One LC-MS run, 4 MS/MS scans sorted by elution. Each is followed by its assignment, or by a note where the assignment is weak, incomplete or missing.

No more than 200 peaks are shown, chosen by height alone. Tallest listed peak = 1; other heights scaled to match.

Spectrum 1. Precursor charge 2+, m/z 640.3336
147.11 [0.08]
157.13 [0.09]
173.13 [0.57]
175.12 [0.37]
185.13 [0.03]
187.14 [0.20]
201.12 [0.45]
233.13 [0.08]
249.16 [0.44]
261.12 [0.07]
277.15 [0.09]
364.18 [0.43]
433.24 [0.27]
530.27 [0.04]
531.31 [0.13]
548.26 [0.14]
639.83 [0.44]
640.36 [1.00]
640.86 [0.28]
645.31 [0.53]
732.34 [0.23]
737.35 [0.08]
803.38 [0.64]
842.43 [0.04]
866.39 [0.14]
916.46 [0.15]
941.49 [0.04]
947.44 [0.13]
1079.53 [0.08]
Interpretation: SIYIASPN(deam)AGTGK, 99%
Elemental formula: C56H90N14O20
Bond coverage: 8 of 12
Neutral mass: 1278.653 Da
Peak assignments: 147.11 = y1, 157.13 = internal IA-CO, 173.13 = a2, 185.13 = internal IA, 201.12 = b2, 249.16 = internal IY-CO, 277.15 = internal IY, 364.18 = b3, 433.24 = y5, 548.26 = y6, 645.31 = y7, 732.34 = y8, 803.38 = y9, 916.46 = y10, 1079.53 = y11

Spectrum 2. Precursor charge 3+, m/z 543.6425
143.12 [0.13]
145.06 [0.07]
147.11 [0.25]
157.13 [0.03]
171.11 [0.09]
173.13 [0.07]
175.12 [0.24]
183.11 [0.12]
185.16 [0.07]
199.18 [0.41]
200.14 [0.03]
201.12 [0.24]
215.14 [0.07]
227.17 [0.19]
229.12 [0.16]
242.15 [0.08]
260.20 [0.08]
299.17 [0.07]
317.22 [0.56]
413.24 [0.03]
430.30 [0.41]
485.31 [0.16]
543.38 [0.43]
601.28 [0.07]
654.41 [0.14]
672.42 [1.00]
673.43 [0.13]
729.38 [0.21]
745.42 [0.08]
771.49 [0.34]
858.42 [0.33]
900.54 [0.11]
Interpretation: GSLKVN(deam)EEVEIIGIK, 90%
Elemental formula: C72H125N17O25
Bond coverage: 9 of 14
Neutral mass: 1627.906 Da
Peak assignments: 143.12 = internal IG-CO, 145.06 = b2, 147.11 = y1, 171.11 = internal IG, 173.13 = internal SL-CO, 183.11 = internal SL-H2O, 199.18 = internal II-CO, 201.12 = internal SL, 227.17 = internal II, 229.12 = internal EV, 260.20 = y2, 317.22 = y3, 413.24 = internal EIIG, 430.30 = y4, 485.31 = b5, 654.41 = y6-H2O, 672.42 = y6, 673.43 = y6 iso1, 729.38 = b7, 771.49 = y7, 858.42 = b8, 900.54 = y8

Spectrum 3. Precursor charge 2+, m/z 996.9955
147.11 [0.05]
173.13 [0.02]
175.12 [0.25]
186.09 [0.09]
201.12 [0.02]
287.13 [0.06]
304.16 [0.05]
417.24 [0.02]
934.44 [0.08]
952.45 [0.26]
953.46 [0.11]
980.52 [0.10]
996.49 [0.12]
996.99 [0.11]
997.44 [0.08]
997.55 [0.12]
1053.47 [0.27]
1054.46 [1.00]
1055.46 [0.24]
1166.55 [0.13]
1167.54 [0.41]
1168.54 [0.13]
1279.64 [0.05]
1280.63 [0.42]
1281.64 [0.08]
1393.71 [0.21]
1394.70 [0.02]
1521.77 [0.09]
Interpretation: GQTGQQLLIGC(cam)YQQ(deam)LER, 50%; alternatively GQTGQQLLIGC(cam)YQ(deam)QLER, 45%
The site of the modification is ambiguous.
Neutral mass: 1991.976 Da
Peak assignments, assuming the first: 175.12 = y1, 186.09 = b2, 287.13 = b3, 304.16 = y2, 417.24 = y3, 996.99 = parent++, 1054.46 = y8, 1055.46 = y8 iso1, 1167.54 = y9, 1168.54 = y9 iso1, 1280.63 = y10, 1393.71 = y11, 1394.70 = y11 iso1, 1521.77 = y12

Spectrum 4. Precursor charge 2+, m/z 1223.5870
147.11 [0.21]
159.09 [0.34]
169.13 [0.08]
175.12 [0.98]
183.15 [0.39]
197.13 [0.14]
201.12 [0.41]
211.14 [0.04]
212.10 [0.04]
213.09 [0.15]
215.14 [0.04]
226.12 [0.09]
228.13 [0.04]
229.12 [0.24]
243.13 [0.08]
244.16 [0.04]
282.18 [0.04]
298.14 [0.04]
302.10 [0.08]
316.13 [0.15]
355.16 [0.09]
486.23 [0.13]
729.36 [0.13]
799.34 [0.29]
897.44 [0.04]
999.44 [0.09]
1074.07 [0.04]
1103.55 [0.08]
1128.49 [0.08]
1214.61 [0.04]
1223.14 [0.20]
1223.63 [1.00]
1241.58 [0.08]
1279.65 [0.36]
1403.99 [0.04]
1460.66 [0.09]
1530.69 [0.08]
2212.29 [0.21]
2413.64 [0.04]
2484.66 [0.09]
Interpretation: AVWESAGTLASMLESLGGYM(ox)AER picked at isotope +1, 90%
Elemental formula: C105H165N27O36S2
Bond coverage: 7 of 22
Neutral mass: 2445.159 Da (M+1 peak)
Peak assignments: 159.09 = imm. W, 175.12 = y1, 228.13 = internal LGG, 486.23 = b4, 799.34 = y7, 897.44 = b9-H2O, 999.44 = y9, 1128.49 = y10, 1241.58 = y11, 1530.69 = y14

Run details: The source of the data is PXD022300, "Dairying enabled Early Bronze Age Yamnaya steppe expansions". Recorded for this sample: organism: Homo sapiens; material: dental calculus (ancient). Digestion: trypsin. Data were collected on Q Exactive HF.